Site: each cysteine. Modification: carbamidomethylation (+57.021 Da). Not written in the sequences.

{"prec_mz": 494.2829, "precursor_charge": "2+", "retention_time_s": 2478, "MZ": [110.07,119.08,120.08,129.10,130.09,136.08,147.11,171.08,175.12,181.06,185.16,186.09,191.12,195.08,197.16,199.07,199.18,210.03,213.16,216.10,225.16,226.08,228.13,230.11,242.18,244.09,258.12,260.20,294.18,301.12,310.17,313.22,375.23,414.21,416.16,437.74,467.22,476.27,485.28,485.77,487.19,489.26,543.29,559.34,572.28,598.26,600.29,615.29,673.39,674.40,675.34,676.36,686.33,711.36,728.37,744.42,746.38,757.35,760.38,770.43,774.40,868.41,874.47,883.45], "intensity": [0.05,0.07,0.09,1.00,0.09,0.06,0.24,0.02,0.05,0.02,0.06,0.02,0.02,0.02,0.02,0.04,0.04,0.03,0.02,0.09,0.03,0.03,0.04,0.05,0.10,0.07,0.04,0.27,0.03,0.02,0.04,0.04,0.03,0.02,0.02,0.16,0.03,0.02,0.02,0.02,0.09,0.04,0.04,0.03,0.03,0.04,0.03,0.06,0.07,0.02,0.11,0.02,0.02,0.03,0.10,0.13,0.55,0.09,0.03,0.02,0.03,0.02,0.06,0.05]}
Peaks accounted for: 147.11 [y1] | 260.20 [y2] | 489.26 [y4] | 675.34 [y5] | 746.38 [y6] | 874.47 [y7] | 437.74 [y7^2] | 242.18 [b2] | 313.22 [b3] | 728.37 [b6] | 129.10 [y1-H2O] | 130.09 [y1-NH3] | 225.16 [b2-NH3] | 485.28 [p-H2O^2] | 485.77 [p-NH3^2] | 487.19 [int(AWND)]
Candidates, best first:
1. LKAWNDIK (confidence 99%)
PTMs: none
Formula: C46H74N12O12
Intensity explained: 60%
Cleavages seen: 6 of 7

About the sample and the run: Source organism: Cricetulus griseus. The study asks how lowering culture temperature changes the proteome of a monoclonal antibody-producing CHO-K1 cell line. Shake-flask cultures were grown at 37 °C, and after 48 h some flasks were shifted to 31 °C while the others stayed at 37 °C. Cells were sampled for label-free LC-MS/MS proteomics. Sample details: strain: CHO-K1 (monoclonal antibody producing); material: cells; medium: SFM-II; treatment: temperature shift to 31 °C. Digested with trypsin. Recorded with HCD fragmentation (instrument: Orbitrap Eclipse).